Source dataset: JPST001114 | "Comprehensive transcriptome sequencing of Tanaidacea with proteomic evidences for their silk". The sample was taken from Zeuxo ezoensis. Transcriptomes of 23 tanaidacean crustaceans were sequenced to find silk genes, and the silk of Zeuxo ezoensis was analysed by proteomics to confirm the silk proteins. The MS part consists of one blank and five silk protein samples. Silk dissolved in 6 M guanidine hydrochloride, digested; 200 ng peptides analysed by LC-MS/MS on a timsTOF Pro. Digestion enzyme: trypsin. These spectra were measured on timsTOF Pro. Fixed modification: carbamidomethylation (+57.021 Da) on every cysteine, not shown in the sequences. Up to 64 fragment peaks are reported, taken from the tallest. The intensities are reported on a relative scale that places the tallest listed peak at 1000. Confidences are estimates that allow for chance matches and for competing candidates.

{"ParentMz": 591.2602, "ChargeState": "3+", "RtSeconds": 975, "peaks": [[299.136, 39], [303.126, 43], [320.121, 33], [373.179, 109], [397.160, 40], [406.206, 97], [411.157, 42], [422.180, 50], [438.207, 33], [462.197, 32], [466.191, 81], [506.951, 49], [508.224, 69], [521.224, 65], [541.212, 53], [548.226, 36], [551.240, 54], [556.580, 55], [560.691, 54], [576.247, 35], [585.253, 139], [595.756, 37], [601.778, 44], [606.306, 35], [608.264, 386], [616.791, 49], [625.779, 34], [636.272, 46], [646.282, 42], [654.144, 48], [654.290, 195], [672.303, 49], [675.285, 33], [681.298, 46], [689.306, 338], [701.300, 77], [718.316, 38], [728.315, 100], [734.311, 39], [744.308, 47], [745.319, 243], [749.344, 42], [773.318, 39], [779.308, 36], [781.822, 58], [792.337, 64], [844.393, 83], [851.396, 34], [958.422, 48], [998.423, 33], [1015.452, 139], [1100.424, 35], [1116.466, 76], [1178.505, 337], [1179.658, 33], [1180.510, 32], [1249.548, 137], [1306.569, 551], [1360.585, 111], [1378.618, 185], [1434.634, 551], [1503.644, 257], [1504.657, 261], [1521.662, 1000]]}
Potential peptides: {"SYSGAGAYGNVHSN[+0.9840]SGSR": "98%"}
Mods: deamidation on N14
Calculated mass: 1770.7558 Da
Precursor mass error: +1.7 ppm
Intensity explained: 70%
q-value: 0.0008
Observed mass: 1770.759 Da
Order not shown by the fragments: S1-Y2, S15-R18
Explained peaks:
- y4, 406.206
- y5, 521.224
- y6, 608.264
- y7, 745.319
- y8, 844.393
- y9, 958.422
- y10, 1015.452
- y10(2+), 508.224
- y11, 1178.505
- y12, 1249.548
- y13, 1306.569
- y14(2+), 689.306
- y15, 1434.634
- y16, 1521.662
- b5, 466.191
- y10-NH3, 998.423
- y14-NH3, 1360.585
- y16-H2O, 1503.644
- y16-NH3, 1504.657
- b3-H2O, 320.121
- b7-H2O, 576.247
- b14-NH3(2+), 675.285
- p-H2O(3+), 585.253
- internal-NVHS, 438.207